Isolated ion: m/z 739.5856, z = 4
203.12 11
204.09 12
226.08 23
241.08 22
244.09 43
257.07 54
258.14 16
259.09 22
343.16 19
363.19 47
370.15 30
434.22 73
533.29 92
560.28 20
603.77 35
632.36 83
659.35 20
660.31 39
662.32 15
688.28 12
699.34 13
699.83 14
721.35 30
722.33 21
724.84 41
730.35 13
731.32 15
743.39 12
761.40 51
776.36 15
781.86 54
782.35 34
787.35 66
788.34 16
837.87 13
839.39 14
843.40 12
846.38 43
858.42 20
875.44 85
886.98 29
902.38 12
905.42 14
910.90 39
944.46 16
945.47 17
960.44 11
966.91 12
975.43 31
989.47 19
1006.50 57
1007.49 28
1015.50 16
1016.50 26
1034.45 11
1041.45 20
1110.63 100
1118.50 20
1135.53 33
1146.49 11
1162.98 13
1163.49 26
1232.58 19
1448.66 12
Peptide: DGEKEEVPHNALENEEEMNEVVASEK
Conf.: 99%
Molecular formula: C121H191N33O51S
Calculated mass: 2954.3087 Da
Precursor error: +1.5 ppm
Explained intensity: 62%
Cleavages seen: 15 of 25
Order not shown by the fragments: D1-E6, P8-A11, S24-K26
Fragment annotation: y5 = 533.29; y8 = 875.44; y6 = 632.36; y4 = 434.22; b7 = 787.35; y9 = 1006.50; b14++ = 781.86; y7 = 761.40; y3 = 363.19; EN internal = 244.09; b15++ = 846.38; b13++ = 724.84; b12++ = 660.31; b16++ = 910.90; b11++ = 603.77; y10 = 1135.53; b17++ = 975.43; EN-H2O internal = 226.08; EE-H2O internal = 241.08; EE internal = 259.09; y10-NH3 = 1118.50; y8-NH3 = 858.42; NEV internal = 343.16; y9-NH3 = 989.47; y2-H2O = 258.14; PHNALE internal = 662.32; b15-NH3++ = 837.87; b13 = 1448.66; b16-NH3++ = 902.38; y7-H2O = 743.39; b17-NH3++ = 966.91; b6 = 688.28

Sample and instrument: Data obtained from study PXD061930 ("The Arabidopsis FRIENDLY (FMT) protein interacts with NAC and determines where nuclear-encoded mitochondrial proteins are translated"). The origin of the sample is Arabidopsis thaliana. Conditions of this sample: material: seedlings; time: 8 days growth, 6 h biotin labelling; medium: liquid medium; extract: streptavidin-purified biotinylated proteins, on-bead trypsin digest. Digest: trypsin. MS used: Q Exactive Plus.